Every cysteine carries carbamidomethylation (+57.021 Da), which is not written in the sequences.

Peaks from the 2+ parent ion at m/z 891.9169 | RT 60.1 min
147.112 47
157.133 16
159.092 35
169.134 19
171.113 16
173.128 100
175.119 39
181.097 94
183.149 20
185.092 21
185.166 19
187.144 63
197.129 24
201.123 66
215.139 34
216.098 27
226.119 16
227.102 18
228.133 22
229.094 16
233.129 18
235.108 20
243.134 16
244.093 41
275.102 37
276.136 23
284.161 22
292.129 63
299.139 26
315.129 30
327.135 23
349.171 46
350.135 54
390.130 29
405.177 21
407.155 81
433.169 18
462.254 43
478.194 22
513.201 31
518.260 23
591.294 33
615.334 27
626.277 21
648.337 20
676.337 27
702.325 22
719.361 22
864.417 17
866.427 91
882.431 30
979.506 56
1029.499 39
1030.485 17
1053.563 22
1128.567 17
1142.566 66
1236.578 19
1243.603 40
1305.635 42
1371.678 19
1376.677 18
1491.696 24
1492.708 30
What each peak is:
  147.112 y1
  349.171 y3
  462.254 y4
  591.294 y5
  719.361 y6
  866.427 y7
  979.506 y8
  1142.566 y9
  1305.635 y10
  1376.677 y11
  1491.696 y12
  292.129 b2
  407.155 b3
  478.194 b4
  702.325 y6-NH3
  275.102 b2-NH3
  390.130 b3-NH3
  315.129 int QDA
  350.135 int DAY
  405.177 int FQE
  513.201 int DAYY
  518.260 int IFQE
  1492.708 y12 M+1
First choice: YQDAYYIFQELSDK
Match confidence: almost certain
Also possible: none in contention
Modifications: none | Molecular formula: C83H115N17O27 | Explained intensity: 44% | Bonds covered: 11 of 13 | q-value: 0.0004

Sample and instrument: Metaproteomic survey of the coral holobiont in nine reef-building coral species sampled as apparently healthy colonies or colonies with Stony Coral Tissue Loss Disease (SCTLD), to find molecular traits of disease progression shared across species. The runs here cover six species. The sample: organism: Meandrina meandrites; material: coral nubbin (tissue with skeleton). Digest: trypsin. Recorded on Orbitrap Fusion Lumos.